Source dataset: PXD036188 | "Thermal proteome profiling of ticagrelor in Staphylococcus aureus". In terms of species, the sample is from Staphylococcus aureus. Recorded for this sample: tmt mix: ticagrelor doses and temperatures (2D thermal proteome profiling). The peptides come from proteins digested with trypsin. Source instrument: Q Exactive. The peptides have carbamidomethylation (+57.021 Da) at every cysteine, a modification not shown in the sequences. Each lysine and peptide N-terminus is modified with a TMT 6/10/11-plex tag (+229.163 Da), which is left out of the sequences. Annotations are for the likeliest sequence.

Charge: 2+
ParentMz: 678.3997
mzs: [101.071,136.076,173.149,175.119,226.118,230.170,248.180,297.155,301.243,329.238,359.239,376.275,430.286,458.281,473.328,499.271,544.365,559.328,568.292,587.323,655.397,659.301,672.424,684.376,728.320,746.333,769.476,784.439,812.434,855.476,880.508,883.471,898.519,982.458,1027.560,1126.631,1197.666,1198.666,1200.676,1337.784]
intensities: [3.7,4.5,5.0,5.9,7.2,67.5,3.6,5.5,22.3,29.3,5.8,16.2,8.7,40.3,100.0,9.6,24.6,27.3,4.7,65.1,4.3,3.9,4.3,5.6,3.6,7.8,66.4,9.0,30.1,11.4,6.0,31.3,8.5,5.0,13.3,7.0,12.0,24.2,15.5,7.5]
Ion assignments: 376.275 is y(1) +K; 473.328 is y(2) +P; 544.365 is y(3) +A; 672.424 is y(4) +Q; 769.476 is y(5) +P; 898.519 is y(6) +E; 1027.560 is y(7) +E; 329.238 is b(1) +V; 458.281 is b(2) +E; 587.323 is b(3) +E; 684.376 is b(4) +P; 812.434 is b(5) +Q; 883.471 is b(6) +A; 655.397 is y(4)-NH3; 880.508 is y(6)-H2O; 301.243 is a(1); 430.286 is a(2); 559.328 is a(3); 784.439 is a(5); 855.476 is a(6); 226.118 is int(PQ); 297.155 is int(PQA); 101.071 is imm. Q; 230.170 is intact tag
Top hit: VEEPQAPK
Match probability: 99%
Chemical formula: C55[13C]8H104N12[15N]2O18
Monoisotopic mass: 1354.7862 Da
Share of listed intensity explained: 83%
Measured neutral mass: 1354.785 Da
Residues whose order the peaks leave open: none